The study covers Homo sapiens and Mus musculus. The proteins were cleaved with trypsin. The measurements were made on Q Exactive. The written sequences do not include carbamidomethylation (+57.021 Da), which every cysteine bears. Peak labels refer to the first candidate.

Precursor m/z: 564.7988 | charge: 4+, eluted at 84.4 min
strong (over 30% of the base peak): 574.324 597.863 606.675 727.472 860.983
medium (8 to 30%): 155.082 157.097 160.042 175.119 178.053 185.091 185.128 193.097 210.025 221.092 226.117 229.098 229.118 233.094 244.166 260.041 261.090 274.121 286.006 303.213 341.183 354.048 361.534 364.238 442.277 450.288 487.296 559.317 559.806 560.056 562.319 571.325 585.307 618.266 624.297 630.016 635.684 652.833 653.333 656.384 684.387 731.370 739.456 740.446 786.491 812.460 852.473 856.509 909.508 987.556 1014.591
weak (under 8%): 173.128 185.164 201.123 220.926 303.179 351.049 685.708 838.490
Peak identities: 175.119 is y1 +R, 597.863 is y9++, 812.460 is y14++, 860.983 is y15++ +P, 574.324 is y15+++, 909.508 is y16++ +P, 606.675 is y16+++, 635.684 is y17+++ +S, 221.092 is b2 +YG, 852.473 is y15-NH3++, 193.097 is a2, 341.183 is internal-PGSV
Match: YGMSPPGSVADKRKNPPWIR
Confidence in the match: fairly confident, 90%
Mods: none | Chemical formula: C101H158N30O27S | Calculated monoisotopic mass: 2255.1633 Da | Precursor error: +1.2 ppm | Bond coverage: 7 of 19 | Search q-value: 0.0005 | Source protein: Large ribosomal subunit protein uL24m (MRPL24, Q96A35) | Position in protein: 21-40 | Protein's organism: Homo sapiens